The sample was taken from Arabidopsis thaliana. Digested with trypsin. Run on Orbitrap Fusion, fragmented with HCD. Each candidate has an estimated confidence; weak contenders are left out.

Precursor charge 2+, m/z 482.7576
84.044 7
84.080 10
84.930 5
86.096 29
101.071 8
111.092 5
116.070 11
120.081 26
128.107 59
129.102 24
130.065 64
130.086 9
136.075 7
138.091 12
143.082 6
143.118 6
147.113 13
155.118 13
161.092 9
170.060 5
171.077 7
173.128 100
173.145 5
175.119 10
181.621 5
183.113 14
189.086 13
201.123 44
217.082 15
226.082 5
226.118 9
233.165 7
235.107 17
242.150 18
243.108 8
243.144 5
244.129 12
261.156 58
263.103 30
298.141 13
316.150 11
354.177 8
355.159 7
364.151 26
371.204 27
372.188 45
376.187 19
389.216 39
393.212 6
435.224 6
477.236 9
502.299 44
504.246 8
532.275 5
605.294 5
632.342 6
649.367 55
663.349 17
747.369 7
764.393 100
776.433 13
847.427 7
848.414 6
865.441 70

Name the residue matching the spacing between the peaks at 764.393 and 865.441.
The gap amounts to 101.048; the matching residue is threonine (T) at residue mass 101.048.

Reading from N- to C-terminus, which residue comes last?
Lysine, written K.

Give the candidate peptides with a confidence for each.
VTDFLQNK - 99%

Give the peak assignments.
imm(Q-17) (84.044), imm(K-17) (84.080), imm(L/I) (86.096), imm(Q) (101.071), imm(F) (120.081), y1-18 (129.102), y1-17 (130.086), y1 (147.113), a2 (173.128), b2-18 (183.113), internal TD-28 (189.086), b2 (201.123), internal TD (217.082), internal DF-28 (235.107), internal LQ (242.150), internal QN (243.108), y2-18 (243.144), y2-17 (244.129), y2 (261.156), internal DF (263.103), b3-18 (298.141), b3 (316.150), internal TDF (364.151), y3-18 (371.204), y3-17 (372.188), internal DFL (376.187), y3 (389.216), internal TDFL (477.236), y4 (502.299), internal DFLQ (504.246), y5-17 (632.342), y5 (649.367), y6-17 (747.369), y6 (764.393), y7-18 (847.427), y7-17 (848.414), y7 (865.441)

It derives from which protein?
(thale cress) hypothetical protein (AT9943_LOCUS17149, A0A7G2F241), residues 882 to 889 (not unique: other genes encoding it, 9).

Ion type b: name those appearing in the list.
b2 and b3.

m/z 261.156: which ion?
Identity of m/z 261.156: y2 - the last 2 residues (NK), charge 1+.

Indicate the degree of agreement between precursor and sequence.
The m/z should be 482.7585 in theory, so the error is -2.0 ppm.